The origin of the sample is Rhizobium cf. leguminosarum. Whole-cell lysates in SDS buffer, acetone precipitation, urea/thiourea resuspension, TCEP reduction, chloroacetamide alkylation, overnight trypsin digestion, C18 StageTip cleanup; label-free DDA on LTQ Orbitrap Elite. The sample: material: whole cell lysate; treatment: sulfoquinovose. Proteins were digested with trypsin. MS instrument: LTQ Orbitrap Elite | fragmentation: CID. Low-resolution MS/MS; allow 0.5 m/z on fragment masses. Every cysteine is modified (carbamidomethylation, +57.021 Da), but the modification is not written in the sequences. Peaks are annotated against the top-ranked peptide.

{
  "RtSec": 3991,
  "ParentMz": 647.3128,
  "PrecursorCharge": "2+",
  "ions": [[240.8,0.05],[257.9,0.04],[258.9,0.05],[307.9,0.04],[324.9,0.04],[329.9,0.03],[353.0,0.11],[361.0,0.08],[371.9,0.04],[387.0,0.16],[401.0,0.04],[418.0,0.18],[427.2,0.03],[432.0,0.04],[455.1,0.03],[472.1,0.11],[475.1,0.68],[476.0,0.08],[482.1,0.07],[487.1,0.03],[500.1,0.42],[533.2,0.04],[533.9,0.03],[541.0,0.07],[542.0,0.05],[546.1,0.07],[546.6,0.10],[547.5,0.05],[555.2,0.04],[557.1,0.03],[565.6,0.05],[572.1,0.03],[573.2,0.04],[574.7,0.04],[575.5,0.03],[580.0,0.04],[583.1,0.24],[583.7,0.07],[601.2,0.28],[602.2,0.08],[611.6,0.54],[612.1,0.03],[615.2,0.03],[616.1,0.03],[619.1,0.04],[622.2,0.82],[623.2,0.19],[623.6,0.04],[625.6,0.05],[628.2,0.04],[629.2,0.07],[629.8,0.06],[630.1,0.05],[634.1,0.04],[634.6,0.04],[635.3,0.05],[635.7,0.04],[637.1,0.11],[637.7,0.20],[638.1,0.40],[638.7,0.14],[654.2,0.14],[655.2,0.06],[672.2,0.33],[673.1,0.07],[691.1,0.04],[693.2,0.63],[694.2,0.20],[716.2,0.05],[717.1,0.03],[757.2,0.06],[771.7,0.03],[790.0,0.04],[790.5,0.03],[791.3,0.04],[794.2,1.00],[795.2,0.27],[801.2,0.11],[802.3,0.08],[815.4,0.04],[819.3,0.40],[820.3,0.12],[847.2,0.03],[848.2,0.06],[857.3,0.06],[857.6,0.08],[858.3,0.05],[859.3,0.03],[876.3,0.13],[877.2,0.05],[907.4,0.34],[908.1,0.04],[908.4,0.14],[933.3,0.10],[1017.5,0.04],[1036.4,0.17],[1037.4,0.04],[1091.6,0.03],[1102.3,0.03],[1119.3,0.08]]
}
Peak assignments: 361.0: y2; 418.0: y3; 475.1: y4; 622.2: y5; 693.2: y6; 794.2: y7; 907.4: y8; 1036.4: y9; 257.9: b3; 387.0: b4; 500.1: b5; 601.2: b6; 672.2: b7; 819.3: b8; 876.3: b9; 933.3: b10; 1119.3: b11; 482.1: b5-H2O; 654.2: b7-H2O; 801.2: b8-H2O; 472.1: a5; 573.2: a6; 583.1: b6-H2O or y10++; 638.1: prec-H2O++; 476.0: y4 isotope; 602.2: b6 isotope; 623.2: y5 isotope; 655.2: b7-H2O isotope; 673.1: b7 isotope; 694.2: y6 isotope; 795.2: y7 isotope; 820.3: b8 isotope; 877.2: b9 isotope; 1037.4: y9 isotope
Candidate: GAEEITAFGGWR (99%)
Mods: none
Error: -3.0 ppm
Cleavages seen: 9 of 11
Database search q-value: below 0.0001
Protein: Allophanate hydrolase (atzF, A0A7Y2W5X0)
Location: 581-592
Observed mass: 1292.611 Da